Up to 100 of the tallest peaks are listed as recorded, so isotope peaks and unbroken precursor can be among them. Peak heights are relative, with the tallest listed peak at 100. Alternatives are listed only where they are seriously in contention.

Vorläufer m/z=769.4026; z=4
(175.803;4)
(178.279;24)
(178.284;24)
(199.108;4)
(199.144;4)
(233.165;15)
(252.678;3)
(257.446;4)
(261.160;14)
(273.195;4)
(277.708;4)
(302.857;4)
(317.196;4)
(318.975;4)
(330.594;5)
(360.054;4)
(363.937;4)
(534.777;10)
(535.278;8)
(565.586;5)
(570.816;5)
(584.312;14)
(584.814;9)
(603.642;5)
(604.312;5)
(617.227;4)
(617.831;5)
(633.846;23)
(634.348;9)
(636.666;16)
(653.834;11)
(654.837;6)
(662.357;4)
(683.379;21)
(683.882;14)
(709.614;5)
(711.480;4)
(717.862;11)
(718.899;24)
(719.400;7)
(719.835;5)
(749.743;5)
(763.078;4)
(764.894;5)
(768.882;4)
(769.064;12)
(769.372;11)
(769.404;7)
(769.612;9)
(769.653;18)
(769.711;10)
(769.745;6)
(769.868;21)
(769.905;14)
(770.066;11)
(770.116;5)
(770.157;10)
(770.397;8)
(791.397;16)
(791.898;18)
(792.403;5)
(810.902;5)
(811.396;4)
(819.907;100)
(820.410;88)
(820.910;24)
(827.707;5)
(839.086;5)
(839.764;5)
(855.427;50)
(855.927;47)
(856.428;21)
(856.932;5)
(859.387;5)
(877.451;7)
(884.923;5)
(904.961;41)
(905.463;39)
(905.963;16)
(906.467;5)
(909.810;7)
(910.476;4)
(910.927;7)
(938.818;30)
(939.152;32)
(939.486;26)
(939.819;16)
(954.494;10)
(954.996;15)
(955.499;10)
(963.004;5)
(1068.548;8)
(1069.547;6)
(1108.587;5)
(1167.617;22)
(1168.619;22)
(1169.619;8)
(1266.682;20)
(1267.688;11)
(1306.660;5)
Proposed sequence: LFSVLANHDAVVVAGFQGATEKGDTTTIGR, 0.90
Mods: none
Calculated monoisotopic mass: 3073.5833 Da
Precursor mass error: -0.6 ppm
Matched intensity: 75%
Measured neutral mass: 3073.581 Da
Order taken from the database: L1-F2, V4-L5, A6-A10, G18-R30
Assignments: 1306.660: y13+ | 653.834: y13++ | 717.862: y14++ +Q | 791.397: y15++ +F | 819.907: y16++ +G | 855.427: y17++ +A | 904.961: y18++ +V | 603.642: y18+++ | 954.494: y19++ +V | 636.666: y19+++ | 839.086: y25+++ | 909.810: y27+++ +VL | 938.818: y28+++ +S | 261.160: b2+ +LF | 1068.548: b10+ | 534.777: b10++ | 1167.617: b11+ +V | 584.312: b11++ | 1266.682: b12+ +V | 633.846: b12++ | 683.379: b13++ +V | 718.899: b14++ +A | 810.902: y16-H2O++ | 233.165: a2+ | 764.894: precursor-H2O++++ | 769.404: precursor++++ | 199.144: VV internal | 535.278: b10++ 13C | 584.814: b11++ 13C | 634.348: b12++ 13C | 683.882: b13++ 13C | 719.400: b14++ 13C | 769.653: precursor++++ 13C | 791.898: y15++ 13C | 792.403: y15++ 13C2 | 820.410: y16++ 13C | 820.910: y16++ 13C2 | 855.927: y17++ 13C | 856.428: y17++ 13C2 | 856.932: y17++ 13C3 | 905.463: y18++ 13C | 905.963: y18++ 13C2 | 906.467: y18++ 13C3 | 939.152: y28+++ 13C | 939.486: y28+++ 13C2 | 939.819: y28+++ 13C3 | 954.996: y19++ 13C | 955.499: y19++ 13C2 | 1069.547: b10+ 13C | 1168.619: b11+ 13C | 1169.619: b11+ 13C2 | 1267.688: b12+ 13C

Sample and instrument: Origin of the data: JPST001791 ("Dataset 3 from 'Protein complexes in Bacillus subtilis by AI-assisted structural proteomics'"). Sample from Bacillus subtilis subsp. subtilis str. 168. The sample: strain: 168; material: cells, soluble proteome; treatment: in-cell crosslinking with DSSO; extract: crosslinked peptides enriched by cation exchange and size exclusion chromatography. Enzymatic digestion was performed using trypsin. Measurements were performed with Orbitrap Fusion Lumos as the instrument.